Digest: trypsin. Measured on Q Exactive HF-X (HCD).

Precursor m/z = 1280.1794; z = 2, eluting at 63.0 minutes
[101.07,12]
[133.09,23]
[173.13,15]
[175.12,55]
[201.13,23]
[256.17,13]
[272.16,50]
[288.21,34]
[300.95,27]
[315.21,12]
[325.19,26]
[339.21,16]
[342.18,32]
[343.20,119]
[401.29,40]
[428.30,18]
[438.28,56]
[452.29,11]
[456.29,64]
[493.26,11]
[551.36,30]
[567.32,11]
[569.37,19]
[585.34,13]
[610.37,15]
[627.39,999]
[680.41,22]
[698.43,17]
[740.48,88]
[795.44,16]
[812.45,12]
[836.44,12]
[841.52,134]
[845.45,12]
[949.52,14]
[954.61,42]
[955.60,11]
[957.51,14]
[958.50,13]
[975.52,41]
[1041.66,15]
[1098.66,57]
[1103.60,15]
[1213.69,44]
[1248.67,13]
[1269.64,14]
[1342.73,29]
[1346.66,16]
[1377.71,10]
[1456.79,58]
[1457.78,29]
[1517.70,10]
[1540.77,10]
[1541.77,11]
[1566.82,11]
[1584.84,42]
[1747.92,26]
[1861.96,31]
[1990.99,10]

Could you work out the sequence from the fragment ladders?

Precursor (2+) at m/z 1280.1794: neutral mass 2558.344 Da.

y series, C-terminal end first, starting from the mass of water plus a proton (19.018):
y1 175.12: +156.10 = R
y2 288.21: +113.09 = L/I
y3 401.29: +113.08 = L/I
y5 627.39: +226.10 = possibly E + P (order not shown)
y6 740.48: +113.09 = L/I
y7 841.52: +101.04 = T
y8 954.61: +113.09 = L/I
y10 1098.66: +144.05 = possibly G + S (order not shown)
y11 1213.69: +115.03 = D
y12 1342.73: +129.04 = E
y13 1456.79: +114.06 = N
y14 1584.84: +128.05 = Q
y15 1747.92: +163.08 = Y
y16 1861.96: +114.04 = N
y17 1990.99: +129.03 = E
Beyond the last y ion, up to the whole peptide (MH+): 568.36 = an open gap

Stepping through the b ions from the N-terminus, beginning from a proton (1.007):
b2 201.13: +200.12 = possibly L/I + S, or T + V (order not shown)
b3 272.16: +71.03 = A
b4 343.20: +71.04 = A
b5 456.29: +113.09 = L/I
b6 569.37: +113.08 = L/I
b8 812.45: +243.08 = possibly D + Q, or E + N (order not shown)
b9 975.52: +163.07 = Y
b? 1346.66: +371.14 = an open gap

These singly charged ions give only part of the sequence: [gap 200.12]AALLENYQNED[gap 144.05]LTL[gap 226.10]LLR. L stands for leucine or isoleucine, which have the same mass.

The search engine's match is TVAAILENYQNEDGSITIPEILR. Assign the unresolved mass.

The gap of 200.12 is TV, calculated 200.116.
The gap of 144.05 is GS, calculated 144.053.
The gap of 226.10 is PE, calculated 226.095.
Whole peptide: calculated 2558.323 Da, measured 2558.344.

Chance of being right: 0.99
Peak identities: 101.07 imm Q, 173.13 a2+, 175.12 y1+, 201.13 b2+, 256.17 internal AAI, 272.16 b3+, 288.21 y2+, 315.21 a4+, 325.19 b4-H2O+, 343.20 b4+, 401.29 y3+, 428.30 a5+, 438.28 b5-H2O+, 456.29 b5+, 551.36 b6-H2O+, 569.37 b6+, 610.37 y5-NH3+, 627.39 y5+, 680.41 b7-H2O+, 740.48 y6+, 795.44 b8-NH3+, 812.45 b8+, 841.52 y7+, 954.61 y8+, 957.51 b9-H2O+, 958.50 b9-NH3+, 975.52 b9+, 1098.66 y10+, 1213.69 y11+, 1342.73 y12+, 1346.66 b12+, 1456.79 y13+, 1566.82 y14-H2O+, 1584.84 y14+, 1747.92 y15+, 1861.96 y16+, 1990.99 y17+